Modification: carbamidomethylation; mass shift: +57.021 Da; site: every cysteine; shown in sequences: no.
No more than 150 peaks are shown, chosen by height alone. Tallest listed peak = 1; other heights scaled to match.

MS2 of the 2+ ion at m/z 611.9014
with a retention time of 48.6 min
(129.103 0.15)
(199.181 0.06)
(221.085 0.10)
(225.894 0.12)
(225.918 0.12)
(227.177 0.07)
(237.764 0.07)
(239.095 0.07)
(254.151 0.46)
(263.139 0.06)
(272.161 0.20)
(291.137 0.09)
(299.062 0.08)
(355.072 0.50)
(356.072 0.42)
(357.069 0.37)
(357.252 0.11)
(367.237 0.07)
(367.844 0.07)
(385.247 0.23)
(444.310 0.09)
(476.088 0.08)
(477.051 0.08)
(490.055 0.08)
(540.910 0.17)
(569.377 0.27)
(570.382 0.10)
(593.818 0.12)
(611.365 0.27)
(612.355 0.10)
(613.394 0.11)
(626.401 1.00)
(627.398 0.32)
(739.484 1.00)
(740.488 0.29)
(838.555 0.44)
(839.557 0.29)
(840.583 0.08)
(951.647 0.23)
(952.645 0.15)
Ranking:
1. ASILVLGPLLAR: 90%
Formula: C57H103N15O14
Mass error: +6.0 ppm
Explained intensity: 57%
Bonds covered: 5 of 11
Residues whose order the peaks leave open: A1-I3, P8-R12
Explained peaks:
- 626.401: y6
- 739.484: y7
- 254.151: b3-H2O
- 838.555: y8
- 740.488: y7 13C
- 839.557: y8 13C
- 569.377: y5
- 951.647: y9
- 385.247: b4
- 272.161: b3
- 952.645: y9 13C
- 357.252: a4
- 570.382: y5 13C
- 367.237: b4-H2O
- 227.177: IL internal
- 199.181: IL-CO internal

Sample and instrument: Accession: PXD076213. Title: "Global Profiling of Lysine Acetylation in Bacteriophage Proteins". SDS lysis with sonication, acetone precipitation, solubilisation in urea, RapiGest or deoxycholate, reduction and alkylation, trypsin digestion, C18 desalting, PTMScan acetyl-lysine immunoaffinity enrichment, LC-MS/MS on a Q Exactive HF. The proteins underwent trypsin digestion. Spectra from Q Exactive HF, fragmentation method HCD.